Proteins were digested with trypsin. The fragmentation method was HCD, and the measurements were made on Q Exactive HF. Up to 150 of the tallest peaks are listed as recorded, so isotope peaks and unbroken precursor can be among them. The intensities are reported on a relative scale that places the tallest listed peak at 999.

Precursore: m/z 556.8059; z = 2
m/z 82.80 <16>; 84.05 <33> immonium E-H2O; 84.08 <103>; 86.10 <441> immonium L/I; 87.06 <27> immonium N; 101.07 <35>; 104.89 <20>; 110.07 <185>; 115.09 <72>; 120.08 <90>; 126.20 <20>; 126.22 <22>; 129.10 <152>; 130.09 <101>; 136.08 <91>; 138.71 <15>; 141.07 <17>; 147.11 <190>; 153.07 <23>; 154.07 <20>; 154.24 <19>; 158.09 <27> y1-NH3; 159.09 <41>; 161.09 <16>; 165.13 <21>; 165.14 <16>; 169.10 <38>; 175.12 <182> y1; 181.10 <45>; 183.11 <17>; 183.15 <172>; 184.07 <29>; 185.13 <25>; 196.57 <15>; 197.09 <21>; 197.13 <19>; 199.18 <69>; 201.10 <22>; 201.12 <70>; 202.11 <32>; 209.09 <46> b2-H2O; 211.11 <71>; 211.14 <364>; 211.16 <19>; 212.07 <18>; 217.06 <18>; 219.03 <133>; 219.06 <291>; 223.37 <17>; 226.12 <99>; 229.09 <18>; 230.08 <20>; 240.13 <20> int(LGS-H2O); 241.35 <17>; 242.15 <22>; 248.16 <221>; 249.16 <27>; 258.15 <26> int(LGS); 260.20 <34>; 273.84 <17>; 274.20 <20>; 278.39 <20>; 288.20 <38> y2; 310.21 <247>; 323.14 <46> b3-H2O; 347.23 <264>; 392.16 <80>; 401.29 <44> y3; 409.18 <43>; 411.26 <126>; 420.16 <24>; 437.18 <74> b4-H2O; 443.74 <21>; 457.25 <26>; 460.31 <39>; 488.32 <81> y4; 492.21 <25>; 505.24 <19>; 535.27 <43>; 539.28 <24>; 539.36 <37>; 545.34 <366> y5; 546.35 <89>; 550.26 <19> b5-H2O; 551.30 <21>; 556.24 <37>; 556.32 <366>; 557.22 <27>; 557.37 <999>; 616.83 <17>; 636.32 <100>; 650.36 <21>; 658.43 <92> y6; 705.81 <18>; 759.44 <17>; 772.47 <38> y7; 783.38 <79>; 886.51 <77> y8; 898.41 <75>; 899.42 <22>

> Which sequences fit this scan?
EPNNLGSIIR - near certain